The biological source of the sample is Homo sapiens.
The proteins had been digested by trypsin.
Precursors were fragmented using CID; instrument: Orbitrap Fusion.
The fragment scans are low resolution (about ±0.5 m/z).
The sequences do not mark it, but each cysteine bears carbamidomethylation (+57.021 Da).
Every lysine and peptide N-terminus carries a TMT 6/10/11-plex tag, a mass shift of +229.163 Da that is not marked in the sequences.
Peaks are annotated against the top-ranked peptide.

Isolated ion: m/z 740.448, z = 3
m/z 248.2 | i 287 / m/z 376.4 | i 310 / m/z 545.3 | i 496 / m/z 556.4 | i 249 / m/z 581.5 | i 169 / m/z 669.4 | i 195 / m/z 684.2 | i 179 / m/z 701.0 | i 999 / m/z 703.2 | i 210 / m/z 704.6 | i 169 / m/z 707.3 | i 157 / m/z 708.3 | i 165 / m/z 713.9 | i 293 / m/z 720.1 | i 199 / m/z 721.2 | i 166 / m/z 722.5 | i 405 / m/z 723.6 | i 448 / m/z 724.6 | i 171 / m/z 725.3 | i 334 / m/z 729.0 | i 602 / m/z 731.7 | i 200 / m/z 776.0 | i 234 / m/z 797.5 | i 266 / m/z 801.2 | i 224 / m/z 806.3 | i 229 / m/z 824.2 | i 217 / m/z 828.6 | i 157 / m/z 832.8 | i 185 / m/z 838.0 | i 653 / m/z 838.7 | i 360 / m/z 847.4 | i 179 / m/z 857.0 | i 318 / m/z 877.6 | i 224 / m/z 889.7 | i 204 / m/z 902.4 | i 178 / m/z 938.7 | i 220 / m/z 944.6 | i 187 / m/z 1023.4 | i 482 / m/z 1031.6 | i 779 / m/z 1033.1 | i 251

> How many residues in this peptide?
A total of 15 residues.

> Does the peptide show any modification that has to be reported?
No modification to report.

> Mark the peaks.
545.3: y5
902.4: y6
776.0: y11^2+
832.8: y12^2+
938.7: y14^2+
556.4: b3
669.4: b4
797.5: b5
944.6: b6
838.0: b10^2+
1023.4: b14^2+
877.6: b11-H2O^2+

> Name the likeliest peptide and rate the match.
1) NVLLQFIFLKPGSER	0.99

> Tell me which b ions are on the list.
b3, b4, b5, b6, b10 and b14.

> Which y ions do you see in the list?
y5, y6, y11, y12 and y14.

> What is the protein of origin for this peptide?
RANBP2-like and GRIP domain-containing protein 1 (RGPD1, P0DJD0), residues 1697 to 1711 (not unique: other genes encoding it, 6).

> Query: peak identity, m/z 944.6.
m/z 944.6 is labelled b6, which refers to the first 6 residues (NVLLQF), charge 1+.